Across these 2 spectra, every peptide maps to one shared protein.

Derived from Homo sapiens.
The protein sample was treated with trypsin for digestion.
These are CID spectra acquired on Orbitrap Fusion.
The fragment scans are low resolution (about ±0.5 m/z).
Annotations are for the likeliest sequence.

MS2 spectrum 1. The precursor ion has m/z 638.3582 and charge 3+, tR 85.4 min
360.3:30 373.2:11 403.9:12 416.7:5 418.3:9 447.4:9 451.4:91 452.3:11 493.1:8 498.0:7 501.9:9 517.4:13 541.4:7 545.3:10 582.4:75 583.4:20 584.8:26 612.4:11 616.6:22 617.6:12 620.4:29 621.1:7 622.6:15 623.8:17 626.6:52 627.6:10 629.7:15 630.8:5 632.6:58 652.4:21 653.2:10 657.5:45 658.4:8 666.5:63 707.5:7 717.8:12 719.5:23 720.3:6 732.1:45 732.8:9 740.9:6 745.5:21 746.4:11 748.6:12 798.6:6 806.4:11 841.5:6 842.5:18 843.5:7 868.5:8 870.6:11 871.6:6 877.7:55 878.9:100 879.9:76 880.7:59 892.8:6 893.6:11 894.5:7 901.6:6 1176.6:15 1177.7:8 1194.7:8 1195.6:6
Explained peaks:
y1: 451.4
y2: 582.4
y3: 719.5
y3²⁺: 360.3
y4: 806.4
y4²⁺: 403.9
y5: 893.6
y5²⁺: 447.4
y6²⁺: 498.0
y7²⁺: 541.4
y8²⁺: 584.8
y11²⁺: 748.6
b1: 418.3
b2: 517.4
b3: 616.6
b4: 745.5
b9: 1194.7
b10²⁺: 666.5
b11²⁺: 732.1
b6-H2O: 901.6
b7-H2O²⁺: 501.9
b8-H2O²⁺: 545.3
b9-H2O: 1176.6
b10-H2O²⁺: 657.5
prec-H2O³⁺: 632.6
y1 iso1: 452.3
y2 iso1: 583.4
b3 iso1: 617.6
y3 iso1: 720.3
b4 iso1: 746.4
y5 iso1: 894.5
b9-H2O iso1: 1177.7
b9 iso1: 1195.6
Putative peptide: (+304.21)-LVVESSTSSHMK(+304.21), probability 0.99

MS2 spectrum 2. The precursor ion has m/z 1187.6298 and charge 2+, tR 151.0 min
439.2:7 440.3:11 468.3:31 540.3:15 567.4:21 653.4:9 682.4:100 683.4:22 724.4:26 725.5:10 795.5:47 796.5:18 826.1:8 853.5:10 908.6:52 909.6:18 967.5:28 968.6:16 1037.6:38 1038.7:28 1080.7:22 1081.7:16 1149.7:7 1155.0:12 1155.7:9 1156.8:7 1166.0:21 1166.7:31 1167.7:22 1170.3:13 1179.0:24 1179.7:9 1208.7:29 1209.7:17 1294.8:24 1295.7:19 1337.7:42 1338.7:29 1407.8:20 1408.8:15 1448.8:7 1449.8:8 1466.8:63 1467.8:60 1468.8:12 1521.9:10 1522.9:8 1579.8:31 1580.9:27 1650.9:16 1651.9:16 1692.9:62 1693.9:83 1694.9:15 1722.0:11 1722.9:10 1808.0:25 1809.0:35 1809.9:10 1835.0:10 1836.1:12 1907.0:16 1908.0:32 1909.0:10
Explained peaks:
y3: 439.2
y4: 540.3
y5: 653.4
y6: 724.4
y7: 853.5
y8: 967.5
y9: 1080.7
y10: 1208.7
y11: 1337.7
y12: 1466.8
y13: 1579.8
y14: 1692.9
y15: 1808.0
y16: 1907.0
b1: 468.3
b2: 567.4
b3: 682.4
b4: 795.5
b5: 908.6
b6: 1037.6
b7: 1166.7
b8: 1294.8
b9: 1407.8
b10: 1521.9
b11: 1650.9
b12: 1722.0
b13: 1835.0
y12-H2O: 1448.8
y12-NH3: 1449.8
b7-NH3: 1149.7
a1: 440.3
prec-H2O²⁺: 1179.0
b3 iso1: 683.4
y6 iso1: 725.5
b4 iso1: 796.5
b5 iso1: 909.6
y8 iso1: 968.6
b6 iso1: 1038.7
y9 iso1: 1081.7
b7 iso1: 1167.7
y10 iso1: 1209.7
b8 iso1: 1295.7
y11 iso1: 1338.7
b9 iso1: 1408.8
y12 iso1: 1467.8
b10 iso1: 1522.9
y13 iso1: 1580.9
b11 iso1: 1651.9
b12 iso1: 1722.9
y15 iso1: 1809.0
b13 iso1: 1836.1
Putative peptide: (+304.21)-YVDLIEEQLNEALTTYR, probability 0.99

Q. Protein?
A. Rapamycin-insensitive companion of mTOR (RICTOR, Q6R327).